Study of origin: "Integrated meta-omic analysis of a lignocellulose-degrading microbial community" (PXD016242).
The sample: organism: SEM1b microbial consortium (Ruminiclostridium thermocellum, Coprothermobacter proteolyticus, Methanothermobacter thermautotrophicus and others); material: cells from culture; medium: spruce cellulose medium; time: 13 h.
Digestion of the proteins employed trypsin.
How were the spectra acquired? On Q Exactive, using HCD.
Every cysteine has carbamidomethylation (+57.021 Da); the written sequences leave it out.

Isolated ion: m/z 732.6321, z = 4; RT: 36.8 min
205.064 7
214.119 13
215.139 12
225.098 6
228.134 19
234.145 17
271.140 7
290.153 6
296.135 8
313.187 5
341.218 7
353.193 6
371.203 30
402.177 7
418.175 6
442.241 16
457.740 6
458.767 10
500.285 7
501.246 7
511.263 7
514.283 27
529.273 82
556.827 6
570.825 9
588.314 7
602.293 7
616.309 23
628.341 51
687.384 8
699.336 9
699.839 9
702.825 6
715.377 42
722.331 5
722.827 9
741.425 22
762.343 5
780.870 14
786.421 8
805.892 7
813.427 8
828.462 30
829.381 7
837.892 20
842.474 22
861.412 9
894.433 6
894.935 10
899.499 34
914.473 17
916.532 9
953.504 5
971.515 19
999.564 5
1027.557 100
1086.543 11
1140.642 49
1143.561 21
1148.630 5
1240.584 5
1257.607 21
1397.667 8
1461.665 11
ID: ITTYHVIAQIINVGM(ox)NGDETLVSAHSK
Match probability: 0.99
Lower-ranked matches: n/a
Modifications: oxidation on M15 | Chemical formula: C127H207N35O42S | Mass error: +4.6 ppm | Backbone bonds with an ion: 22 of 26 | Order not fixed by the main ion series: I1-T2, T3-H5, S26-K27
Ion assignments:
  234.145 y2 +SK
  371.203 y3 +H
  442.241 y4 +A
  529.273 y5 +S
  628.341 y6 +V
  741.425 y7 +L
  842.474 y8 +T
  971.515 y9 +E
  1086.543 y10 +D
  1143.561 y11 +G
  1257.607 y12 +N
  702.825 y13++ +M(ox)
  1461.665 y14 +G
  780.870 y15++ +V
  837.892 y16++ +N
  894.433 y17++ +I
  215.139 b2 +IT
  616.309 b5 +TYH
  715.377 b6 +V
  828.462 b7 +I
  899.499 b8 +A
  1027.557 b9 +Q
  514.283 b9++
  1140.642 b10 +I
  570.825 b10++
  353.193 y3-H2O
  511.263 y5-H2O
  953.504 y9-H2O
  1240.584 y12-NH3
  1397.667 y14-CH4SO
  722.331 y14-H2O++
  722.827 y14-NH3++
  805.892 y16-CH4SO++
  829.381 y16-NH3++
  588.314 a5
  687.384 a6
  999.564 a9
  205.064 GM(ox) internal
  214.119 NV internal
  225.098 HS internal
  228.134 IN internal
  271.140 NVG internal
  296.135 SAH internal
  313.187 IAQ internal
  341.218 IIN internal
  402.177 TYH internal
  418.175 NVGM(ox) internal
  501.246 TYHV internal
  894.935 y17++ isotope